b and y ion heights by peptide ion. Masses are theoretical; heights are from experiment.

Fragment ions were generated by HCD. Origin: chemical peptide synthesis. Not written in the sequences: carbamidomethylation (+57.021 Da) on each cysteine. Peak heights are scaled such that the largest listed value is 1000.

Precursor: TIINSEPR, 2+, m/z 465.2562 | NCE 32
1. 175.119: 106 = y1
2. 215.139: 322 = b2
3. 272.172: 275 = y2
4. 358.190: 22 = y6 2+
5. 488.246: 126 = y4
6. 602.289: 515 = y5
7. 715.373: 1000 = y6

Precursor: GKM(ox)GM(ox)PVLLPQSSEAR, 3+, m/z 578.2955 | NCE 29
1. 175.119: 22 = y1
2. 186.124: 18 = b2
3. 246.156: 57 = y2
4. 269.112: 12 = b5 2+
5. 317.638: 21 = b6 2+
6. 339.164: 7 = y6 2+
7. 367.172: 126 = b7 2+
8. 375.199: 9 = y3
9. 387.691: 690 = y7 2+
10. 423.714: 143 = b8 2+
11. 444.233: 60 = y8 2+
12. 462.231: 38 = y4
13. 480.256: 63 = b9 2+
14. 528.783: 17 = b10 2+
15. 537.216: 71 = b5
16. 549.263: 210 = y5
17. 598.835: 7 = y11 2+
18. 634.269: 5 = b6
19. 677.321: 121 = y6
20. 733.337: 62 = b7
21. 774.374: 1000 = y7
22. 774.381: 1000 = y14 2+
23. 846.421: 155 = b8
24. 887.458: 107 = y8
25. 959.505: 150 = b9
26. 1000.542: 110 = y9

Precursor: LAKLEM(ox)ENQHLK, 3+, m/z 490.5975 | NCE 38
1. 147.113: 1000 = y1
2. 185.128: 428 = b2
3. 199.132: 42 = y3 2+
4. 260.197: 988 = y2
5. 278.179: 27 = b5 2+
6. 313.223: 492 = b3
7. 320.182: 23 = y5 2+
8. 384.704: 19 = y6 2+
9. 397.256: 922 = y3
10. 426.307: 258 = b4
11. 458.221: 105 = y7 2+
12. 473.239: 138 = b8 2+
13. 522.743: 72 = y8 2+
14. 525.314: 646 = y4
15. 537.268: 21 = b9 2+
16. 555.350: 217 = b5
17. 579.285: 213 = y9 2+
18. 605.798: 47 = b10 2+
19. 639.357: 618 = y5
20. 643.332: 339 = y10 2+
21. 678.851: 395 = y11 2+
22. 702.385: 51 = b6
23. 768.400: 491 = y6
24. 831.428: 54 = b7
25. 915.435: 281 = y7
26. 945.471: 126 = b8
27. 1044.478: 279 = y8
28. 1073.530: 45 = b9
29. 1157.562: 271 = y9

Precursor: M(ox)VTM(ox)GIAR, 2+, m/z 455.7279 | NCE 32
1. 175.119: 144 = y1
2. 246.156: 231 = y2
3. 247.111: 327 = b2
4. 282.152: 17 = y5 2+
5. 332.676: 104 = y6 2+
6. 348.159: 82 = b3
7. 359.240: 60 = y3
8. 382.210: 66 = y7 2+
9. 416.262: 544 = y4
10. 495.194: 5 = b4
11. 552.216: 6 = b5
12. 563.297: 314 = y5
13. 664.345: 1000 = y6
14. 763.413: 123 = y7

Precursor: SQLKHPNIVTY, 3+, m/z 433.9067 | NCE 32
1. 182.081: 910 = y1
2. 216.098: 417 = b2
3. 283.129: 153 = y2
4. 329.182: 58 = b3
5. 346.198: 31 = b6 2+
6. 403.219: 1000 = b7 2+
7. 422.222: 22 = y7 2+
8. 459.761: 241 = b8 2+
9. 509.296: 33 = b9 2+
10. 542.811: 25 = y9 2+
11. 594.336: 121 = b5
12. 805.432: 119 = b7
13. 918.516: 46 = b8

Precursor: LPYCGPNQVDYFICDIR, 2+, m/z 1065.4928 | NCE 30
1. 175.119: 401 = y1
2. 211.144: 620 = b2
3. 288.203: 682 = y2
4. 374.207: 275 = b3
5. 403.230: 246 = y3
6. 534.238: 270 = b4
7. 563.261: 814 = y4
8. 591.260: 114 = b5
9. 676.345: 419 = y5
10. 770.367: 46 = y12 2+
11. 798.877: 48 = y13 2+
12. 802.355: 61 = b7
13. 823.413: 474 = y6
14. 878.893: 197 = y14 2+
15. 930.414: 107 = b8
16. 960.424: 110 = y15 2+
17. 986.476: 1000 = y7
18. 1008.951: 403 = y16 2+
19. 1101.503: 878 = y8
20. 1144.509: 112 = b10
21. 1200.572: 591 = y9
22. 1307.573: 43 = b11
23. 1328.630: 202 = y10
24. 1442.673: 125 = y11
25. 1454.641: 46 = b12
26. 1539.726: 302 = y12
27. 1596.748: 511 = y13
28. 1756.778: 113 = y14
29. 1919.841: 44 = y15

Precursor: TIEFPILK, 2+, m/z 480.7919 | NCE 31
1. 147.113: 125 = y1
2. 215.139: 504 = b2
3. 235.670: 22 = y4 2+
4. 260.197: 424 = y2
5. 344.182: 81 = b3
6. 373.281: 29 = y3
7. 470.334: 1000 = y4
8. 617.402: 435 = y5
9. 746.445: 811 = y6
10. 859.529: 42 = y7

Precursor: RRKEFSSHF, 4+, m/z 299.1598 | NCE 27
1. 157.108: 129 = b2 2+
2. 166.086: 935 = y1
3. 190.787: 70 = b4 3+
4. 221.156: 962 = b3 2+
5. 239.810: 213 = b5 3+
6. 268.821: 126 = b6 3+
7. 285.677: 668 = b4 2+
8. 303.145: 1000 = y2
9. 313.210: 127 = b2
10. 343.518: 114 = b8 3+
11. 359.211: 126 = b5 2+
12. 390.177: 934 = y3
13. 402.727: 235 = b6 2+
14. 446.243: 579 = b7 2+
15. 477.209: 823 = y4

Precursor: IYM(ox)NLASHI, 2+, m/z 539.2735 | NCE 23
1. 132.102: 14 = y1
2. 269.161: 74 = y2
3. 277.155: 418 = b2
4. 356.193: 155 = y3
5. 401.200: 212 = y7 2+
6. 424.190: 200 = b3
7. 427.230: 405 = y4
8. 473.726: 185 = b8 2+
9. 482.731: 788 = y8 2+
10. 538.233: 85 = b4
11. 540.314: 111 = y5
12. 651.317: 125 = b5
13. 654.357: 438 = y6
14. 722.354: 36 = b6
15. 801.392: 1000 = y7
16. 809.386: 9 = b7
17. 946.445: 23 = b8
18. 964.456: 305 = y8

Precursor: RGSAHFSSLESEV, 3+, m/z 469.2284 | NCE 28
1. 118.086: 816 = y1
2. 247.129: 36 = y2
3. 255.133: 116 = b5 2+
4. 301.162: 12 = b3
5. 328.667: 197 = b6 2+
6. 334.161: 18 = y3
7. 372.183: 457 = b7 2+
8. 415.699: 817 = b8 2+
9. 472.241: 329 = b9 2+
10. 509.258: 372 = b5
11. 536.762: 1000 = b10 2+
12. 580.278: 473 = b11 2+
13. 644.799: 99 = b12 2+
14. 656.326: 212 = b6
15. 743.358: 116 = b7
16. 830.390: 141 = b8
17. 943.474: 99 = b9
18. 1072.517: 55 = b10
19. 1159.549: 17 = b11

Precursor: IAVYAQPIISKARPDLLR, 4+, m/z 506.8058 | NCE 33
1. 175.119: 64 = y1
2. 185.128: 211 = b2
3. 284.197: 31 = b3
4. 390.244: 8 = y10 3+
5. 401.287: 59 = y3
6. 420.756: 7 = y7 2+
7. 447.260: 9 = b4
8. 460.289: 97 = y12 3+
9. 518.297: 11 = b5
10. 526.654: 16 = y14 3+
11. 528.320: 69 = y9 2+
12. 581.009: 39 = y15 3+
13. 584.862: 153 = y10 2+
14. 614.032: 8 = y16 3+
15. 641.404: 57 = y11 2+
16. 646.356: 20 = b6
17. 689.930: 1000 = y12 2+
18. 743.409: 8 = b7
19. 753.959: 126 = y13 2+
20. 754.951: 32 = b14 2+
21. 789.478: 245 = y14 2+
22. 871.010: 130 = y15 2+